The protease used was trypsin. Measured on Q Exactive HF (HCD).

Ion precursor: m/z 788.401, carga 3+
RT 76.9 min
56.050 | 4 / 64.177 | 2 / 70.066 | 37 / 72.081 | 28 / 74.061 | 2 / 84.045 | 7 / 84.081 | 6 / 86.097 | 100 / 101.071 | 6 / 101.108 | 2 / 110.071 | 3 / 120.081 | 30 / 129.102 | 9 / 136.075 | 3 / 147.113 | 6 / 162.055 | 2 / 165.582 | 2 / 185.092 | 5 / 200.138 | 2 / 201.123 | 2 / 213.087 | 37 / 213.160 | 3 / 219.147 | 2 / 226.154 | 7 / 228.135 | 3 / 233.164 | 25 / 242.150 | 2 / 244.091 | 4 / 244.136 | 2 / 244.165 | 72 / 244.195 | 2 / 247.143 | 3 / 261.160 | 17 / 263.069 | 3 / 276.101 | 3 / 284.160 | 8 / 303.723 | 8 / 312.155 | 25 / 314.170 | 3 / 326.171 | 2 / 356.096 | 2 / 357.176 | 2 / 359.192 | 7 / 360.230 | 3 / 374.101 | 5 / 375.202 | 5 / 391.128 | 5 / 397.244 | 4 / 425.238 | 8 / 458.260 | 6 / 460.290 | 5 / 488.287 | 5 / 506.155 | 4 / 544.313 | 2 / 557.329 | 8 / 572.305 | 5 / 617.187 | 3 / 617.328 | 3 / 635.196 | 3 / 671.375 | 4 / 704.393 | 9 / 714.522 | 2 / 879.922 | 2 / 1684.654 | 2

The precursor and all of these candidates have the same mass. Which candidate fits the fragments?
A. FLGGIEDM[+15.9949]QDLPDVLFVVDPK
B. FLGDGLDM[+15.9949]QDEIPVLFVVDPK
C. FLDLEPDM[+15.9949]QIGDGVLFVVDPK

Choice A (FLGGIEDM[+15.9949]QDLPDVLFVVDPK). Match counts for b and y ions: 11 for A, 8 for B and 8 for C.

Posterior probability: 0.99
Peak assignments:
m/z 70.07: imm. P
m/z 72.08: imm. V
m/z 74.06: y1++
m/z 84.05: imm. E-H2O
m/z 84.08: imm. K-NH3
m/z 86.10: imm. L/I
m/z 101.07: imm. Q
m/z 101.11: imm. K
m/z 120.08: imm. F
m/z 129.10: y1-H2O
m/z 147.11: y1
m/z 185.09: int PD-CO
m/z 213.09: int PD
m/z 213.16: int VL
m/z 219.15: int FV-CO
m/z 226.15: y2-H2O
m/z 228.14: int LGG
m/z 233.16: a2
m/z 244.09: int QD
m/z 244.17: y2
m/z 247.14: int FV
m/z 261.16: b2
m/z 263.07: int DM[+15.9949]
m/z 276.10: int M[+15.9949]Q
m/z 312.16: int PDV
m/z 314.17: int VVD
m/z 326.17: int DLP
m/z 357.18: int QDL
m/z 359.19: y3
m/z 360.23: int VLF
m/z 375.20: b4
m/z 391.13: int DM[+15.9949]Q
m/z 425.24: int LPDV
m/z 458.26: y4
m/z 460.29: a5
m/z 488.29: b5
m/z 506.16: int DM[+15.9949]QD
m/z 557.33: y5
m/z 572.31: int PDVLF
m/z 617.33: b6
m/z 671.38: int PDVLFV
m/z 704.39: y6